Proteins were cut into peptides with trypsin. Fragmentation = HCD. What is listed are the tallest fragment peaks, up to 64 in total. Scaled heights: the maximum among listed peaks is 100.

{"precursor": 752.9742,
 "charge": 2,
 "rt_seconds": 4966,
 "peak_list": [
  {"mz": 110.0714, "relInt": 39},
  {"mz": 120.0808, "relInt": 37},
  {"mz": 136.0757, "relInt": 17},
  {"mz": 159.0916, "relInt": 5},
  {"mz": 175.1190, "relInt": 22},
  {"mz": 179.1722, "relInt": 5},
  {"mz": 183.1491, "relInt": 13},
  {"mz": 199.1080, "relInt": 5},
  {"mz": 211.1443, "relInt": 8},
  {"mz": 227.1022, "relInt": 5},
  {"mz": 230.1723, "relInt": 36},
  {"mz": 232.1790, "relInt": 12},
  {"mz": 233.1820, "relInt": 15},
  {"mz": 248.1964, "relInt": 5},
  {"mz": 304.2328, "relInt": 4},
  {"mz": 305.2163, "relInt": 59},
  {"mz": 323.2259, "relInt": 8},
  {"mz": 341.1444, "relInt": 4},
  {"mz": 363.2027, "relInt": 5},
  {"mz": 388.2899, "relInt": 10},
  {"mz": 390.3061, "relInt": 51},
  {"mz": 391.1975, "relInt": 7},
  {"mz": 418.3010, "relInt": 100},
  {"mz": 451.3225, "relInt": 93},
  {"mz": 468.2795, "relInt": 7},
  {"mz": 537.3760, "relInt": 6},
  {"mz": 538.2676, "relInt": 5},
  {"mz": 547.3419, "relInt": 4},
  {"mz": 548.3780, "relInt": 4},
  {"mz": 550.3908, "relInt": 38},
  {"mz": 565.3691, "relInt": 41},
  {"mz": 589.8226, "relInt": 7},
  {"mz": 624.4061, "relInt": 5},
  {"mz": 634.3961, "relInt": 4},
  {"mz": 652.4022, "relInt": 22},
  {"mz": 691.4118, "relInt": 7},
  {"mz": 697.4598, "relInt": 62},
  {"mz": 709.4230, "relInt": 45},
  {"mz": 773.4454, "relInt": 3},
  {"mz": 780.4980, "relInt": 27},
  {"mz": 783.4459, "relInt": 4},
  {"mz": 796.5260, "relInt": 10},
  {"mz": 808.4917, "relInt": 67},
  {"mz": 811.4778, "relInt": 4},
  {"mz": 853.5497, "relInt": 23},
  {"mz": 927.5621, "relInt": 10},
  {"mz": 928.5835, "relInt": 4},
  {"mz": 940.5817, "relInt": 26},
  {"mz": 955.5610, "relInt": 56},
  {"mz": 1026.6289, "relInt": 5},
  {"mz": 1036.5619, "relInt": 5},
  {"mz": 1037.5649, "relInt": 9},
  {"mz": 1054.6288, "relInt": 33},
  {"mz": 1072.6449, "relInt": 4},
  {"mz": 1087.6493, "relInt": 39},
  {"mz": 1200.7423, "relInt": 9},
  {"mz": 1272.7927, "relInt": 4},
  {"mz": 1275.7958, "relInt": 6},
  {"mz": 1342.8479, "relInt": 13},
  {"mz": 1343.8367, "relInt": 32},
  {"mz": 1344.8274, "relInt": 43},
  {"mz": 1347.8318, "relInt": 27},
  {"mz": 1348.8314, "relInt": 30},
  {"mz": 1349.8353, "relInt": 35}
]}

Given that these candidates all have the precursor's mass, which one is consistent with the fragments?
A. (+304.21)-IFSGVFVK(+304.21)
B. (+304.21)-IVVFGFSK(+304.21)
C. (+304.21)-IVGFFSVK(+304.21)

A fits best. b and y ions with a match: 14 for A, 4 for B and 6 for C.

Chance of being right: 0.99
Fragment matches:
ion	m/z
y1	451.3225
y2	550.3908
y3	697.4598
y4	796.5260
y5	853.5497
y6	940.5817
y7	1087.6493
b1	418.3010
b2	565.3691
b3	652.4022
b4	709.4230
b5	808.4917
b6	955.5610
b7	1054.6288
b3-H2O	634.3961
b4-H2O	691.4118
a1	390.3061
a2	537.3760
a3	624.4061
a5	780.4980
a6	927.5621
a7	1026.6289
int FSGV	391.1975
imm F	120.0808
cleaved tag	305.2163